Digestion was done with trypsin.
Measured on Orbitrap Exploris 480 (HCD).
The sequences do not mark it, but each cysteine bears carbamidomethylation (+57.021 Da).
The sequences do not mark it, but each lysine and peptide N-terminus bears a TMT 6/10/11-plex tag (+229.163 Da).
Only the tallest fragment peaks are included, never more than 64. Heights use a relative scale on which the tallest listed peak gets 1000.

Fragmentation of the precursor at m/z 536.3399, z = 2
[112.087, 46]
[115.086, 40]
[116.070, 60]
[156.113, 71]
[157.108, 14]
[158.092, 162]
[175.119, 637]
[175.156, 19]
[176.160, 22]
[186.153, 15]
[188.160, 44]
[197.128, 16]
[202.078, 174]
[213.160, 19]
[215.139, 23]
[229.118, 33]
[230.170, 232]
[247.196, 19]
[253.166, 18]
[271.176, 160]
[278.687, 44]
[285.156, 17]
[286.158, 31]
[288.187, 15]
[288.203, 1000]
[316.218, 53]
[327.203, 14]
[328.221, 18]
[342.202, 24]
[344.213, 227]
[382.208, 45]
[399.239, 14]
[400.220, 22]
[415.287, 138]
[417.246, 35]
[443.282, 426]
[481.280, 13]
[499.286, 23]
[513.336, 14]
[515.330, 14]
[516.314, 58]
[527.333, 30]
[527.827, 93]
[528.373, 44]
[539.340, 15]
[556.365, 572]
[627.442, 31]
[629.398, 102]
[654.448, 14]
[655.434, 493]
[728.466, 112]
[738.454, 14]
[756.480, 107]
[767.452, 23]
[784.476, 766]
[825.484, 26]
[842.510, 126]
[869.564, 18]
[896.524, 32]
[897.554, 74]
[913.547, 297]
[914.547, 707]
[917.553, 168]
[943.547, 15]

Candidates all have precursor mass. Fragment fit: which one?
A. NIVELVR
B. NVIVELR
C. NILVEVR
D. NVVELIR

The answer is NVIVELR, option B. Matched b and y fragment ions: 6 for A, 12 for B, 4 for C and 8 for D.

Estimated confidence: 99%
Peaks accounted for: {"y1": 175.119, "y2": 288.203, "y3": 417.246, "y4": 516.314, "y5": 629.398, "y6": 728.466, "b1": 344.213, "b2": 443.282, "b3": 556.365, "b4": 655.434, "b5": 784.476, "b6": 897.554, "y1-18": 157.108, "y1-17": 158.092, "y2-17": 271.176, "y3-18": 399.239, "y3-17": 400.220, "y4-17": 499.286, "b3-17": 539.340, "b5-17": 767.452, "a1": 316.218, "a2": 415.287, "a3": 528.373, "a4": 627.442, "a5": 756.480, "a6": 869.564, "p-18(2+)": 527.333, "p-17(2+)": 527.827, "internal-VI": 213.160, "internal-VE": 229.118, "internal-IVE": 342.202, "immonium R-17": 112.087, "intact tag": 230.170}